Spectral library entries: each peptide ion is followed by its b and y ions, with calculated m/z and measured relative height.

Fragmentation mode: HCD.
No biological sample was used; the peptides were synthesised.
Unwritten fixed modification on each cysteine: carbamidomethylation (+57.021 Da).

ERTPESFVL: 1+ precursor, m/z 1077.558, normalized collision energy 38
286.1510	100	b2
387.1987	48	b3
613.2940	51	b5
691.3661	17	y6
847.3945	13	b7
946.4629	44	b8
948.5149	50	y8

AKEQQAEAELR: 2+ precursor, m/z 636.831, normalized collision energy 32
175.1190	17	y1
200.1394	43	b2
288.2030	39	y2
329.1819	23	b3
417.2456	8	y3
457.2405	5	b4
488.2827	24	y4
537.2647	2	y9++
585.2991	6	b5
601.3122	39	y10++
617.3253	24	y5
656.3362	2	b6
688.3624	58	y6
785.3788	4	b7
816.4210	47	y7
856.4159	2	b8
944.4796	58	y8
985.4585	5	b9
1073.5222	100	y9
1098.5426	2	b10

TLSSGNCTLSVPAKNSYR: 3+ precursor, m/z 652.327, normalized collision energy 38
175.1190	11	y1
215.1390	18	b2
302.1711	3	b3
334.1797	1	y5++
338.1823	3	y2
418.2247	13	y7++
425.2143	3	y3
467.7589	1	y8++
511.2749	1	y9++
539.2573	9	y4
567.8170	2	y10++
618.3408	2	y11++
667.3522	6	y5
698.3561	2	y12++
738.3893	8	y6
783.8883	1	y14++
835.4421	100	y7
870.9203	2	y16++
934.5105	14	y8
1021.5425	37	y9
1134.6266	16	y10
1235.6743	11	y11
1395.7050	4	y12

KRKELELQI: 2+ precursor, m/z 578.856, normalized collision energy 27
132.1019	4	y1
260.1605	8	y2
285.2033	1	b2
373.2445	2	y3
392.7374	2	b6++
413.2983	1	b3
449.2794	16	b7++
502.2871	1	y4
513.3087	100	b8++
514.8086	1	y8++
542.3409	2	b4
655.4250	3	b5
784.4676	14	b6
872.5088	1	y7
897.5516	21	b7
1028.6099	1	y8